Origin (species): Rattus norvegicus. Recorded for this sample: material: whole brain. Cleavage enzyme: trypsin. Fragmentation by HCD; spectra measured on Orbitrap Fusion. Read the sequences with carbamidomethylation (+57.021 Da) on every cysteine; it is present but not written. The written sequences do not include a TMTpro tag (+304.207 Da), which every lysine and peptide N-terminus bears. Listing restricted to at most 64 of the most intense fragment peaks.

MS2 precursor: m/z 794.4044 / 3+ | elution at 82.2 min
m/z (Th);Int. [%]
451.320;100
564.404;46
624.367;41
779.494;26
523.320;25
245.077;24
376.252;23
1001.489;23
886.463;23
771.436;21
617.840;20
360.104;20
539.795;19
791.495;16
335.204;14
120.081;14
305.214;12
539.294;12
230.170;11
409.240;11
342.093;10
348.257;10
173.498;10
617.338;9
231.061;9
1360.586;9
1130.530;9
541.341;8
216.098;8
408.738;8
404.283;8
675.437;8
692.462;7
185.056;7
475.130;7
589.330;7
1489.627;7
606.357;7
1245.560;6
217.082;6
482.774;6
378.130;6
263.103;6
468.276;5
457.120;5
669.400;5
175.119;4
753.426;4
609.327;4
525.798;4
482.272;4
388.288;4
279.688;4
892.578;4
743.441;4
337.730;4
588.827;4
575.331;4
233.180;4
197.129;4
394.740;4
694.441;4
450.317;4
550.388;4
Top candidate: AFTFDDEDDELSQLK
Probability correct: 99%
Elemental formula: C93[13C]14H163N19[15N]4O37
Calculated monoisotopic mass: 2380.1931 Da
Error: -0.7 ppm
Share of listed intensity explained: 70%
Cleavages seen: 14 of 14
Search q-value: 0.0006
Protein match: Spermatogenesis-defective protein 39 homolog (Vipas39, Q5PQN6)
Position in protein: 19-33
Fragment ions:
immonium F	120.081
internal SQ	216.098
internal DE-28	217.082
internal DD	231.061
internal DE	245.077
internal FD	263.103
tag ion	305.214
internal DDE-18	342.093
a1	348.257
internal DDE	360.104
b1	376.252
internal FDD	378.130
y1	451.320
internal DDED	475.130
b2	523.320
y2	564.404
b3-18	606.357
y8-18^2	617.338
b3	624.367
y3-17	675.437
y3	692.462
a4	743.441
b4-18	753.426
b4	771.436
y4	779.494
b5	886.463
y5	892.578
b6	1001.489
b7	1130.530
b8	1245.560
b9	1360.586
b10	1489.627